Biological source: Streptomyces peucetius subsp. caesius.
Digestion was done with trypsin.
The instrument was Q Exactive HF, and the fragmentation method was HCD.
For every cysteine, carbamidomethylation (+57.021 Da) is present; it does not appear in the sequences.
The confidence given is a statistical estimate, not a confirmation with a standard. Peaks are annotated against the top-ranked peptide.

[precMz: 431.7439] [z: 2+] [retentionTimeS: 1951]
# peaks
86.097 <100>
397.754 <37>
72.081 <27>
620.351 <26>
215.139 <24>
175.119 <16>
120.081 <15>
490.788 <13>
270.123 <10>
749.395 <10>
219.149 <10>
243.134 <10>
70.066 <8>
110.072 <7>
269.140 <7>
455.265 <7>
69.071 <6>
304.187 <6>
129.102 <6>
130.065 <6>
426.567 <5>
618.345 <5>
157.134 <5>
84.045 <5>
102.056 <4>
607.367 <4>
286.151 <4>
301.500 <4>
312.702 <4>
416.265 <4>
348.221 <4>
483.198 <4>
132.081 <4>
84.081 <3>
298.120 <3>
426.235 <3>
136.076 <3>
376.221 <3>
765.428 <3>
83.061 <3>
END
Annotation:
84.045  immonium E-H2O
86.097  immonium L/I
102.056  immonium E
120.081  immonium F
175.119  y1
215.139  a2
243.134  b2
286.151  y2-NH3
416.265  y3
620.351  y5
749.395  y6
Candidate peptides:
  IEGFIQR (0.95)
Calculated monoisotopic mass: 861.4709 Da
Mass error: +2.8 ppm
Share of listed intensity explained: 51%
Backbone bonds with an ion: 4 of 6
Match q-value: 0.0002
Neutral mass: 861.473 Da
Order not fixed by the main ion series: G3-F4, I5-Q6